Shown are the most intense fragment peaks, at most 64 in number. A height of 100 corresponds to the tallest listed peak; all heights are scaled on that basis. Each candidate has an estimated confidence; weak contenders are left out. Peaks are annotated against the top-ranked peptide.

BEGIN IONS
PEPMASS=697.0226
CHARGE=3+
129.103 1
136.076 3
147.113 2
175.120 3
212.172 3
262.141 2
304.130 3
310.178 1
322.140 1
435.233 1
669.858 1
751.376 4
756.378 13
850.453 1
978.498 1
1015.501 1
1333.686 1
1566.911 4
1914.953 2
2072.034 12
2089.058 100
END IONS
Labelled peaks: {"175.12": "y1 +R", "751.38": "y6", "850.45": "y7 +V", "978.50": "y9 +GA", "1333.69": "y12 +IQN", "756.38": "b6", "435.23": "b7(2+) +I", "669.86": "b12(2+)", "1914.95": "b17", "2089.06": "prec", "136.08": "imm(Y)"}
Putative IDs:
1. RQAREDIQNGAVYINGER	90%
Mods: none | Elemental formula: C86H141N31O30 | Error: -0.0 ppm | Share of listed intensity explained: 81% | Bond coverage: 6 of 17 | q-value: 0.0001 | Protein's organism: Bacillus subtilis | Order not shown by the fragments: R1-D6, Q8-N9, G10-A11, Y13-E17

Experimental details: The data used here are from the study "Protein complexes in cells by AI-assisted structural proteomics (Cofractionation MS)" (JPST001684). organism=Bacillus subtilis subsp. subtilis str. 168. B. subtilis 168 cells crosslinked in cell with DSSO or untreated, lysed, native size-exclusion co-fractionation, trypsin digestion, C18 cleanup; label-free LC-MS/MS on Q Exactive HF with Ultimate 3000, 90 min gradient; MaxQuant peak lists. Proteolysis: trypsin.